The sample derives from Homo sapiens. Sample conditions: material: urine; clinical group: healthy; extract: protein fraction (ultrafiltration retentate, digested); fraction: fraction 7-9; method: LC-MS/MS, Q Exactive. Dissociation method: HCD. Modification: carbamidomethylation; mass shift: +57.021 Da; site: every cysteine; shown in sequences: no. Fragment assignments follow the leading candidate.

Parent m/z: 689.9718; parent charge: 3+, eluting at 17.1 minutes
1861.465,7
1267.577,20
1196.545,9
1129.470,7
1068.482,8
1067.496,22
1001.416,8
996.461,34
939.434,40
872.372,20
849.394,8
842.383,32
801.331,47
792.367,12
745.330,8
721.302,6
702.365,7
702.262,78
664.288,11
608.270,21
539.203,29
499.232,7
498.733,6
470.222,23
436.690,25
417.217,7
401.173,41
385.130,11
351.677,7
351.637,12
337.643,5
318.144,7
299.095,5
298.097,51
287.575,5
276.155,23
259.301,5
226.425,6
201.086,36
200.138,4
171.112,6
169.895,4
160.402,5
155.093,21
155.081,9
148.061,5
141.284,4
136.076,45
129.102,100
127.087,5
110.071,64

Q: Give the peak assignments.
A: 110.07: imm. H | 127.09: internal PG-28 | 136.08: imm. Y | 148.06: y(1) | 155.08: internal PG | 171.11: internal VA | 200.14: internal AK | 201.09: internal AE | 276.16: y(2) | 298.10: b(2) | 318.14: internal PGY | 351.64: b(6)(2+) | 385.13: b(3) | 401.17: b(7)(2+) | 417.22: internal PGYV | 436.69: b(8)(2+) | 470.22: y(8)(2+) | 498.73: y(9)(2+) | 499.23: y(9)(2+) isotope | 539.20: b(5) | 608.27: y(5) | 664.29: internal PPHCTA | 702.26: b(6) | 745.33: y(6) | 801.33: b(7) | 842.38: y(7) | 872.37: b(8) | 939.43: y(8) | 996.46: y(9) | 1001.42: b(9) | 1067.50: y(10) | 1129.47: b(11) | 1196.55: y(11) | 1267.58: y(12)

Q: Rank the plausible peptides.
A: HCSPGYVAEAGPPHCTAKE
Estimated confidence: 99%
Runners-up: n/a

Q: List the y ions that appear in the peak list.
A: y1, y2, y5, y6, y7, y8, y9, y10, y11 and y12.

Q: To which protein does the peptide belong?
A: Latent-transforming growth factor beta-binding protein 2 (LTBP2, Q14767), residues 1803 to 1821.

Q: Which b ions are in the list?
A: b2, b3, b5, b6, b7, b8, b9 and b11.